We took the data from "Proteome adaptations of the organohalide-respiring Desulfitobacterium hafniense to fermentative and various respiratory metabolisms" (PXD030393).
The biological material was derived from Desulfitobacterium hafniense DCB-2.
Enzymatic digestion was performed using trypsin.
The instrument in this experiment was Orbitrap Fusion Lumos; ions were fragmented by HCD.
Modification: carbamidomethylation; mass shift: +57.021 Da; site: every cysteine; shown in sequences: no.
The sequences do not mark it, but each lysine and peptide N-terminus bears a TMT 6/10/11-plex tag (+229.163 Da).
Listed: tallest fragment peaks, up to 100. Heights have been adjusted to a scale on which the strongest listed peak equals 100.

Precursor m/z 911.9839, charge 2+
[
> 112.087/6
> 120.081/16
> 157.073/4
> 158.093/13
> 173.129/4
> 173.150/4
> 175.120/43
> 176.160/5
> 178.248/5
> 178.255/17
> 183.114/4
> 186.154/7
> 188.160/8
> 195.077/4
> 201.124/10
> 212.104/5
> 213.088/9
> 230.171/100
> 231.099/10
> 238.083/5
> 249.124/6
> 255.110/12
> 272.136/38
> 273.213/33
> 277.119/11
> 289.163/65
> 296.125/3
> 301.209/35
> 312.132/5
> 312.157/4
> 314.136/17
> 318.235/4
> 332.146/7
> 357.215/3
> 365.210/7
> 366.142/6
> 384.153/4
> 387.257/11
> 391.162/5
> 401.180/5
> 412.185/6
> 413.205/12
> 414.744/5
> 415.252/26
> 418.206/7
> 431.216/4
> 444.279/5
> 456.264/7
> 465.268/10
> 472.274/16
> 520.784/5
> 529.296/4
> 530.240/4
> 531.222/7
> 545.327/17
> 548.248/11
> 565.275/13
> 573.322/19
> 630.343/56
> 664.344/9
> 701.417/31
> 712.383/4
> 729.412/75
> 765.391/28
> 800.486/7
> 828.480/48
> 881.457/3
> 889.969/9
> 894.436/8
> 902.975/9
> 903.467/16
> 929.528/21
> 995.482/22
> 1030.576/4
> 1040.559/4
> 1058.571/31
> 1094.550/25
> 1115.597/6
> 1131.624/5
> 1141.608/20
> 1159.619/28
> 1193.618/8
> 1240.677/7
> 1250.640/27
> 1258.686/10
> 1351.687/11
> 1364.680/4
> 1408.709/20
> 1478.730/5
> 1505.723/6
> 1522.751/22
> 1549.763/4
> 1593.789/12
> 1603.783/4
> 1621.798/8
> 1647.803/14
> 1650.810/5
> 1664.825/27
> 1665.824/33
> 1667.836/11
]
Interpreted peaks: 175.120 (y1), 289.163 (y2), 418.206 (y3), 565.275 (y4), 664.344 (y5), 765.391 (y6), 894.436 (y7), 995.482 (y8), 1094.550 (y9), 1193.618 (y10), 1250.640 (y11), 1351.687 (y12), 1408.709 (y13), 1522.751 (y14), 301.209 (b1), 415.252 (b2), 472.274 (b3), 573.322 (b4), 630.343 (b5), 729.412 (b6), 828.480 (b7), 929.528 (b8), 1058.571 (b9), 1159.619 (b10), 1258.686 (b11), 158.093 (y1-NH3), 272.136 (y2-NH3), 401.180 (y3-NH3), 548.248 (y4-NH3), 1505.723 (y14-NH3), 712.383 (b6-NH3), 1040.559 (b9-H2O), 1141.608 (b10-H2O), 1240.677 (b11-H2O), 273.213 (a1), 387.257 (a2), 444.279 (a3), 545.327 (a4), 701.417 (a6), 800.486 (a7), 1030.576 (a9), 1131.624 (a10), 902.975 (precursor-H2O^2), 903.467 (precursor-NH3^2), 173.129 (internal VT-CO), 183.114 (internal VT-H2O), 201.124 (internal VT), 213.088 (internal TE-H2O), 231.099 (internal TE), 249.124 (internal FE-CO), 277.119 (internal FE), 314.136 (internal TET-H2O), 332.146 (internal TET), 357.215 (internal TGVV), 391.162 (internal FEN), 431.216 (internal VTET), 112.087 (R-NH3 immonium), 120.081 (F immonium), 230.171 (whole tag)
Best hit: ANGTGVVTETVFENR
Estimated confidence: 0.99
PTMs: only the fixed ones | Calculated monoisotopic mass: 1821.9424 Da | Precursor mass error: +6.0 ppm | Intensity explained: 78% | Organism: Desulfitobacterium hafniense | Measured neutral mass: 1821.953 Da